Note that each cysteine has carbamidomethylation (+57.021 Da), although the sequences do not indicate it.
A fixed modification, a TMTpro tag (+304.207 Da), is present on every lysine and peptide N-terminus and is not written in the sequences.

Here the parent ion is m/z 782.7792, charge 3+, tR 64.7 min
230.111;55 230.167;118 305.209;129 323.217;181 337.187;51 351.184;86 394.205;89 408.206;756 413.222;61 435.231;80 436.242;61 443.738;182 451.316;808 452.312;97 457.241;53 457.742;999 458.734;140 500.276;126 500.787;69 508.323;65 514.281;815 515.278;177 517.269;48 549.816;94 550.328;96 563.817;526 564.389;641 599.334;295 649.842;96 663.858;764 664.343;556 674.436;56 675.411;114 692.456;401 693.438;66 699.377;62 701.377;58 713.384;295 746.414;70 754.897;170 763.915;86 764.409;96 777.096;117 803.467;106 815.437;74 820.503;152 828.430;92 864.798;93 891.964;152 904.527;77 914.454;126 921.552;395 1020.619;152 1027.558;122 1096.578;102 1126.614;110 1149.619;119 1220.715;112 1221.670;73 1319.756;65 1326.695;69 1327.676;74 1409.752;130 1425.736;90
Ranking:
  MQHNVLVAEVTQQLK: very strong, 99%
Monoisotopic mass: 2345.3386 Da
Precursor error: -9.7 ppm
Bond coverage: 13 of 14
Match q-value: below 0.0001
Observed mass: 2345.316 Da
Explained peaks: y(1) +K = 451.316, y(2) +L = 564.389, y(3) +Q = 692.456, y(4) +Q = 820.503, y(5) +T = 921.552, y(6) +V = 1020.619, y(8) +AE = 1220.715, y(9) +V = 1319.756, b(1) +M = 436.242, b(3) +QH = 701.377, b(3)++ = 351.184, b(4)++ +N = 408.206, b(5)++ +V = 457.742, b(6) +L = 1027.558, b(6)++ = 514.281, b(7) +V = 1126.614, b(7)++ = 563.817, b(8)++ +A = 599.334, b(9) +E = 1326.695, b(9)++ = 663.858, b(10)++ +V = 713.384, b(11)++ +T = 763.915, b(13)++ +QQ = 891.964, y(5)-NH3 = 904.527, b(11)-H2O++ = 754.897, precursor-NH3+++ = 777.096, internal TQ = 230.111, intact tag = 305.209

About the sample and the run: Species in the dataset: Homo sapiens and Bos taurus. The sample: strain: Expi293; material: cell line tryptic peptides; treatment: Tris quench. enzyme=trypsin. Run on Orbitrap Ascend, fragmented with HCD.